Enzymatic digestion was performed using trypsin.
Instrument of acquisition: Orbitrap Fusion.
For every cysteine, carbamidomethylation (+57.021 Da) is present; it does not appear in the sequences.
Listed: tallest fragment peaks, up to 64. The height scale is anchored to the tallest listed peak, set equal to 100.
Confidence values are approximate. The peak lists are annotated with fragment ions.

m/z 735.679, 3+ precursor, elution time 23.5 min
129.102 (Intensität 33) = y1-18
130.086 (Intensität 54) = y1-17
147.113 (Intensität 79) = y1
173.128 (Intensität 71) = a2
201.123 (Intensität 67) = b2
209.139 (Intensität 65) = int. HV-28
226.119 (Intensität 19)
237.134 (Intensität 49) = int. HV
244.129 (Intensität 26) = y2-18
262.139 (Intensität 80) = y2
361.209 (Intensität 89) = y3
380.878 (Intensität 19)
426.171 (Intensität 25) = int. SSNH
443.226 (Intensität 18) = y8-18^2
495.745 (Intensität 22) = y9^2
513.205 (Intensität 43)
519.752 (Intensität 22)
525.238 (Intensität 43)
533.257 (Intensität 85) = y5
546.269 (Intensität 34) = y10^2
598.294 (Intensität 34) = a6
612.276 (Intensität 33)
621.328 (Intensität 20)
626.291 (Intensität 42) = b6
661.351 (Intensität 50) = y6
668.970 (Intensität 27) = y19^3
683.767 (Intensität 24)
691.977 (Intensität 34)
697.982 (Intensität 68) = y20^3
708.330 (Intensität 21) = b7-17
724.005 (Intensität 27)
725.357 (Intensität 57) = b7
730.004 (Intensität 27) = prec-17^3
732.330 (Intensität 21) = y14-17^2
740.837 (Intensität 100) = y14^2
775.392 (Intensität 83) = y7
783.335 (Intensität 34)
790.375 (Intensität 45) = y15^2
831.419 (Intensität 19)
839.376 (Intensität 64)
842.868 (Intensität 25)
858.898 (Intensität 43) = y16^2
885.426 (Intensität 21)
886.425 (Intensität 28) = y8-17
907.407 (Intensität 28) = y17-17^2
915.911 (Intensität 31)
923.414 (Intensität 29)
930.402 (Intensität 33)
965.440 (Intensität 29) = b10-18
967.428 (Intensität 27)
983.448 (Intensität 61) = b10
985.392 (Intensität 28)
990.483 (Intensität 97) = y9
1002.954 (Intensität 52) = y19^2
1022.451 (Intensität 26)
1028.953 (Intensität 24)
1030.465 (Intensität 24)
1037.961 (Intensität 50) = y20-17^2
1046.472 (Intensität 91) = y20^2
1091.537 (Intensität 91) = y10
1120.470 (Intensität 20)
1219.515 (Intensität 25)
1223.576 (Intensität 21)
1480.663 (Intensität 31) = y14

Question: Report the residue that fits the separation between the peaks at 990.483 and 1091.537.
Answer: Gap 101.054: threonine (T), residue mass 101.048.

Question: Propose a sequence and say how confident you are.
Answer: ISSSNHVGNSMTSQNKGDVDK (99%)